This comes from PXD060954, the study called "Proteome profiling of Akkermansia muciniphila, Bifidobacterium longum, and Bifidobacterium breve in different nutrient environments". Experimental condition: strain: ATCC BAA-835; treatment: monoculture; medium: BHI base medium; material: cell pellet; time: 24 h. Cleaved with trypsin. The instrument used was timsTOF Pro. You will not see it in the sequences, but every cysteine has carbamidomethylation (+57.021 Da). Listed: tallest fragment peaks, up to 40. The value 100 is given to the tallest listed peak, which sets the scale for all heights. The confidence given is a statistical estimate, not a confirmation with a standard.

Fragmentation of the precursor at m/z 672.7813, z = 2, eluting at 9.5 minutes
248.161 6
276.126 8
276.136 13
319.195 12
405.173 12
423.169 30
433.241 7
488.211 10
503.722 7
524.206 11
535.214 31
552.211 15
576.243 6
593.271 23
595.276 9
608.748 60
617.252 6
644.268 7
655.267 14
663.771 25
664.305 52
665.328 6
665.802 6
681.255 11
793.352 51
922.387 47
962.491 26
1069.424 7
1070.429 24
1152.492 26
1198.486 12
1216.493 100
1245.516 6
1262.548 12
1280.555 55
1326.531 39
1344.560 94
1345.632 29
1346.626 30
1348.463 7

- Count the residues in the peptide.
  12 amino acid residues.

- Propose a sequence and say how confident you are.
  GAFM(+15.99)EEACNATK (confidence 0.99)

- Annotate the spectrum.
  m/z 248.161: y2
m/z 276.136: b3
m/z 319.195: y3
m/z 423.169: b4
m/z 433.241: y4
m/z 488.211: b5-CH4SO
m/z 535.214: y9^2
m/z 552.211: b5
m/z 576.243: y5-NH3
m/z 593.271: y5
m/z 608.748: y10^2
m/z 617.252: b6-CH4SO
m/z 644.268: y11^2
m/z 663.771: parent-H2O^2
m/z 664.305: y6
m/z 681.255: b6
m/z 793.352: y7
m/z 922.387: y8
m/z 1069.424: y9
m/z 1152.492: y10-CH4SO
m/z 1198.486: y10-H2O
m/z 1216.493: y10
m/z 1344.560: parent

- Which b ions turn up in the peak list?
  b3, b4, b5 and b6.